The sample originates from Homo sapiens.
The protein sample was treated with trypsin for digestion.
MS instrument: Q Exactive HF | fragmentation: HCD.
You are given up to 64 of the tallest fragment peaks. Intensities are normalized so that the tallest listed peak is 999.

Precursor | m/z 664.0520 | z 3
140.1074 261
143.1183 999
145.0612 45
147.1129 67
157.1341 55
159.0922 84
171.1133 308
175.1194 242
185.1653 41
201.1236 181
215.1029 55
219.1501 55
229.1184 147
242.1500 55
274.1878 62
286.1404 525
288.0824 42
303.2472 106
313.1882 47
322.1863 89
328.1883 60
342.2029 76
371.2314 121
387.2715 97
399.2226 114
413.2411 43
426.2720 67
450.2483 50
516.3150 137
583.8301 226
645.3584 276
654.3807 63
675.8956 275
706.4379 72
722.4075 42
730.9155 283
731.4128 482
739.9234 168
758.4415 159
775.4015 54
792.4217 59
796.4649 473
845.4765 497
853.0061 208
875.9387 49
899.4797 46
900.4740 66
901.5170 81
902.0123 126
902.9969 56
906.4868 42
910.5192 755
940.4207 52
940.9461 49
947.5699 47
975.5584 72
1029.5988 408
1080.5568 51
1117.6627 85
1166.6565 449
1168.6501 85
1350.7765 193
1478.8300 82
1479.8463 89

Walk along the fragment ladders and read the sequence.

Precursor m/z 664.0520, charge 3+, neutral mass 1989.134 Da.

Beginning at water plus a proton (19.018), read the y ions from the C-terminus:
y1 175.1194: +156.1016 = R
y2 274.1878: +99.0684 = V
y3 387.2715: +113.0837 = L/I
y4 516.3150: +129.0435 = E
y5 645.3584: +129.0434 = E
y6 758.4415: +113.0831 = L/I
y7 845.4765: +87.0350 = S
y 1029.5988: +184.1223 = maybe A + L/I; order not shown
y 1166.6565: +137.0577 = H
y 1350.7765: +184.1200 = maybe A + L/I; order not shown
y 1478.8300: +128.0535 = Q
Last y ion to whole peptide (MH+): 511.31 = a gap that this step does not resolve

b series, read from the N-terminus, beginning at a proton (1.007):
b2 171.1133: +170.1060 = maybe A + V, or G + L/I; order not shown
b3 286.1404: +115.0271 = D
b4 399.2226: +113.0822 = L/I

Across the two ladders, b 399.2226 to the complement of y 1478.8300: 113.10 = L/I

Putting the steps together: <170.1060>DLLQ<184.1200>H<184.1223>SLEELVR. This is not a full sequence. Each L may be isoleucine.

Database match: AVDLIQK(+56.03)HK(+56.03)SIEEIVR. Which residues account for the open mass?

Gap 170.1060 -> AV (170.106)
Gap 184.1200 -> K(+56.03) (184.121)
Gap 184.1223 -> K(+56.03) (184.121)
Calculated mass 1989.126 Da; observed 1989.134 Da.

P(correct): 0.90
Assigned peaks:
143.1183: a2
171.1133: b2
175.1194: y1
201.1236: internal SI
215.1029: internal VD
229.1184: internal DL
242.1500: internal IQ
274.1878: y2
286.1404: b3
313.1882: internal QK(+56.03)
322.1863: internal K(+56.03)H
328.1883: internal VDL
342.2029: internal DLI
371.2314: a4
387.2715: y3
399.2226: b4
426.2720: internal IQK(+56.03)
450.2483: internal QK(+56.03)H
516.3150: y4
583.8301: y9++
645.3584: y5
675.8956: y10++
730.9155: y11-H2O++
731.4128: y11-NH3++
739.9234: y11++
758.4415: y6
796.4649: y12++
845.4765: y7
853.0061: y13++
901.5170: y14-H2O++
902.0123: y14-NH3++
910.5192: y14++
1029.5988: y8
1166.6565: y9
1350.7765: y10
1478.8300: y11